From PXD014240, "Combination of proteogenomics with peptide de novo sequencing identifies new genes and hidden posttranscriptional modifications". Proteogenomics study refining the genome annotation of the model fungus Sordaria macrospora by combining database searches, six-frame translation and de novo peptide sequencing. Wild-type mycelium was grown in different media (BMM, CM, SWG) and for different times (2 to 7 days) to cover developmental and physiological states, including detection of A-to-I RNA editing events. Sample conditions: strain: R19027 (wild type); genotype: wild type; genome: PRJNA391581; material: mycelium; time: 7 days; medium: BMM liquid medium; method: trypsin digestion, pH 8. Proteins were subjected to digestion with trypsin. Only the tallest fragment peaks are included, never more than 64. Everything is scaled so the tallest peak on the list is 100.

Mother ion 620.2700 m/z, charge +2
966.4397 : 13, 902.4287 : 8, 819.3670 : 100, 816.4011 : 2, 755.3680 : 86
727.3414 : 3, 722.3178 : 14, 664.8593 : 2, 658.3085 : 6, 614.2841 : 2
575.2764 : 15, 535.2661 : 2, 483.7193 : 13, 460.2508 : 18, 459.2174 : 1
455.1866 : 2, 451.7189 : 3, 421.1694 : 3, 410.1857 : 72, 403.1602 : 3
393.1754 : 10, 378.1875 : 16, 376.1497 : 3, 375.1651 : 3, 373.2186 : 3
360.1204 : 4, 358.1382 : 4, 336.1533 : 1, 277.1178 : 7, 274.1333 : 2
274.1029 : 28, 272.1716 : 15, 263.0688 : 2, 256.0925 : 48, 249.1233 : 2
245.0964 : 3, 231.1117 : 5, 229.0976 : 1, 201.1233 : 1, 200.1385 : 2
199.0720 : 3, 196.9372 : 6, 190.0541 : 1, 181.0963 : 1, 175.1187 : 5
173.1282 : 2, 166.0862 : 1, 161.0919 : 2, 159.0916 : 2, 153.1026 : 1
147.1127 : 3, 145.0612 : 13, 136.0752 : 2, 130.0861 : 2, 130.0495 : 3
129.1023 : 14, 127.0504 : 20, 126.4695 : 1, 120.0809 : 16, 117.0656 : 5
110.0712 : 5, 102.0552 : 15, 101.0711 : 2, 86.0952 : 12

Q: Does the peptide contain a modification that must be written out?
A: Yes: oxidation on M6.

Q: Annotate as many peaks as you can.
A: 175.1187 y1, 272.1716 y2, 373.2186 y3, 460.2508 y4, 575.2764 y5, 722.3178 y6, 819.3670 y7, 410.1857 y7^2, 966.4397 y8, 483.7193 y8^2, 145.0612 b2, 274.1029 b3, 421.1694 b4, 755.3680 y7-CH4SO, 378.1875 y7-CH4SO^2, 451.7189 y8-CH4SO^2, 127.0504 b2-H2O, 256.0925 b3-H2O, 403.1602 b4-H2O, 117.0656 a2, 393.1754 a4, 245.0964 int. PM[+15.9949], 249.1233 int. EF-CO, 263.0688 int. M[+15.9949]D, 277.1178 int. EF, 360.1204 int. PM[+15.9949]D, 102.0552 E immonium, 120.0809 F immonium

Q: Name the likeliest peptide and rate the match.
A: GSEFPM[+15.9949]DSTPR
Estimated confidence: 0.99

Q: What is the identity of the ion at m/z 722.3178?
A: The identity of the m/z 722.3178 peak is y6: the last 6 residues (MDSTPR), charge 1+.

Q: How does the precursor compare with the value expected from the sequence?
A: From the calculated m/z, 620.2692, an error of +1.4 ppm follows.

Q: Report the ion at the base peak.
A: m/z 819.3670 represents y7, namely the last 7 residues (PMDSTPR), charge 1+.